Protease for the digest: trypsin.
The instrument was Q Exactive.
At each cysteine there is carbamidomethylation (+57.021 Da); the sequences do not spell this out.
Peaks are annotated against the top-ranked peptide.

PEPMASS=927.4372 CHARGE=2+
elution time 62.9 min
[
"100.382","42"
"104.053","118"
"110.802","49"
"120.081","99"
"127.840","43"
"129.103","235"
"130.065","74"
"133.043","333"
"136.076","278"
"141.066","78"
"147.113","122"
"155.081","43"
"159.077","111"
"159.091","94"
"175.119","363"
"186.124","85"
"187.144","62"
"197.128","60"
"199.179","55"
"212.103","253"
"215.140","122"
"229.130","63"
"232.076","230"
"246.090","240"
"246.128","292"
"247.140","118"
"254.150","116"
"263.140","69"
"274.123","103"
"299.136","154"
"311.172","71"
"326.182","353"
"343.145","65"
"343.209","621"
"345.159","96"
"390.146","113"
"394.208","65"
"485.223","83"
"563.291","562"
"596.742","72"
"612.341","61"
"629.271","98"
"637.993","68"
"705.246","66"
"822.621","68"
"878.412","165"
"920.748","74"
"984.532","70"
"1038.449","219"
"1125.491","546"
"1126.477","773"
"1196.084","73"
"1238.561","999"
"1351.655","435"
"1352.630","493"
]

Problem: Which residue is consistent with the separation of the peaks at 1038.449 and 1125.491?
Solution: Delta = 87.042; match: serine (S) (residue mass 87.032).

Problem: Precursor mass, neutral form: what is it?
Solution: A neutral mass of 1852.860 Da follows from (m/z − 1.00728) × 2.

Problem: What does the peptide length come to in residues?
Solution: 16 residues.

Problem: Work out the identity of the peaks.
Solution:
- 175.119: y1
- 343.209: y3
- 563.291: y5
- 878.412: y7
- 1038.449: y8
- 1125.491: y9
- 1238.561: y10
- 1351.655: y11
- 159.077: b2
- 390.146: b4
- 229.130: y2-NH3
- 326.182: y3-NH3
- 141.066: b2-H2O
- 212.103: b3-H2O
- 485.223: b5-H2O
- 232.076: AC internal
- 246.128: CI-CO internal
- 274.123: CI internal
- 345.159: ACI internal
- 133.043: Imm-C(cam)
- 136.076: Imm-Y
- 159.091: Imm-W

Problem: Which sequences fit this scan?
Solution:
1. GTACIILSCWEGYPAR [very high]

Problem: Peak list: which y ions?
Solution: y1, y3, y5, y7, y8, y9, y10 and y11.